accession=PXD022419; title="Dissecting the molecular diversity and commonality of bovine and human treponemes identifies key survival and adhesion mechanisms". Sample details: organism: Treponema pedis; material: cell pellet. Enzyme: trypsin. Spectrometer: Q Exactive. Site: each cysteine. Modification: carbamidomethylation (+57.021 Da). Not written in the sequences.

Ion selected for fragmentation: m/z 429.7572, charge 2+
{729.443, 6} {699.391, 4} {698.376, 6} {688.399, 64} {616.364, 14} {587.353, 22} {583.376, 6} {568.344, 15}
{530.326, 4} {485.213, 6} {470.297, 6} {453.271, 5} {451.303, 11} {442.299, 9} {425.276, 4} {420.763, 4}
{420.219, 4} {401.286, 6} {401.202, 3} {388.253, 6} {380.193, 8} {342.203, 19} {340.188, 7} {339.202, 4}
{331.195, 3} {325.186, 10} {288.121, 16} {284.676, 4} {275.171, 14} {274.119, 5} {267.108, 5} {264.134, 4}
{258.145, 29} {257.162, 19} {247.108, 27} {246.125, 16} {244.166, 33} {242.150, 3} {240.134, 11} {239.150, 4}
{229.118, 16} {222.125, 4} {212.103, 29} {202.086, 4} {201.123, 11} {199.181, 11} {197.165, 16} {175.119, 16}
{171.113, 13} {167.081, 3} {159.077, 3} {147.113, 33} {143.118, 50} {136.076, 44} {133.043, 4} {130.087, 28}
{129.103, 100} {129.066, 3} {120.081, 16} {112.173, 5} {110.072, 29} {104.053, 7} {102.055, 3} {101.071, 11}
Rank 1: AVTGEIIR, 90% / IGTAGALQK, 5%
Another sequence also explains some of the peaks.
Chemical formula: C37H67N11O12 | Theoretical neutral mass: 857.4971 Da | Backbone bonds with an ion: 5 of 7 | From protein: V-type ATP synthase alpha chain (atpA, S5ZNT4) | Location: 40-47 | Observed mass: 857.500 Da | Residues the ladder does not order: A1-V2
Fragment ions (best match): imm(E) 102.055, a2 143.118, b2 171.113, y1 175.119, int(VTG-H2O) 240.134, a3 244.166, int(VTG) 258.145, int(TGE) 288.121, int(TGEI) 401.202, y3 401.286, y4 530.326, y5 587.353, y6 688.399